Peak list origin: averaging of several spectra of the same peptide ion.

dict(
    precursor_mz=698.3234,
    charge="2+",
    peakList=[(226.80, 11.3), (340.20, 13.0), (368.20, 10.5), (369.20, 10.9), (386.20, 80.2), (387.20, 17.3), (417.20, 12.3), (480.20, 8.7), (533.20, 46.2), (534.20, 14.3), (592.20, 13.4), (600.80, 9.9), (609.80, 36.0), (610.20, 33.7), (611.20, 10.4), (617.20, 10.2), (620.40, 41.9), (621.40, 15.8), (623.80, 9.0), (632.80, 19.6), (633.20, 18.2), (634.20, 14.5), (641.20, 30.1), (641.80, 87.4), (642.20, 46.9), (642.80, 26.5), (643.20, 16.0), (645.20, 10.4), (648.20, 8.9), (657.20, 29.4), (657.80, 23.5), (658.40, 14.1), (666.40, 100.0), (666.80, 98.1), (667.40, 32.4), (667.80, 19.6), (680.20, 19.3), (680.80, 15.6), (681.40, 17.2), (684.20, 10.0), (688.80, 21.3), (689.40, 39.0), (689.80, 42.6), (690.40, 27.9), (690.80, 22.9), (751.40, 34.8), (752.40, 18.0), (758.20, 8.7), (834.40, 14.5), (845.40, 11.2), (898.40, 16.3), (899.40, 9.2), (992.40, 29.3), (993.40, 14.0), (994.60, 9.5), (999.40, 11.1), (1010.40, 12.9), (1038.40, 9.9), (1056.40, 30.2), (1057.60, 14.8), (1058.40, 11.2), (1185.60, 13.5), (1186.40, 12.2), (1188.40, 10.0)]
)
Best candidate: LPEGTM[Oxidation]MSFPNR (98%)
Mods: oxidation on M6
Monoisotopic mass: 1394.6323 Da
Explained intensity: 43%
Residues whose order the peaks leave open: P10-R12
Ion assignments: {"340.20": "b3", "368.20": "y3-H2O", "369.20": "a4 or y3-NH3", "386.20": "y3", "387.20": "y3+i", "480.20": "b5-H2O", "533.20": "y4", "534.20": "y4+i", "620.40": "y5", "621.40": "y5+i", "641.80": "y11(2+)", "645.20": "b6", "689.40": "precursor-H2O(2+)", "751.40": "y6", "752.40": "y6+i", "758.20": "b7-H2O", "845.40": "b8-H2O", "898.40": "y7", "899.40": "y7+i", "992.40": "b9-H2O", "993.40": "b9-H2O+i", "999.40": "y8", "1010.40": "b9", "1038.40": "y9-H2O", "1056.40": "y9", "1057.60": "y9+i", "1185.60": "y10", "1186.40": "y10+i"}

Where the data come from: Species of origin: Danio rerio. Fragmentation by CID. Fragment masses are of low resolution, good to about 0.5 m/z.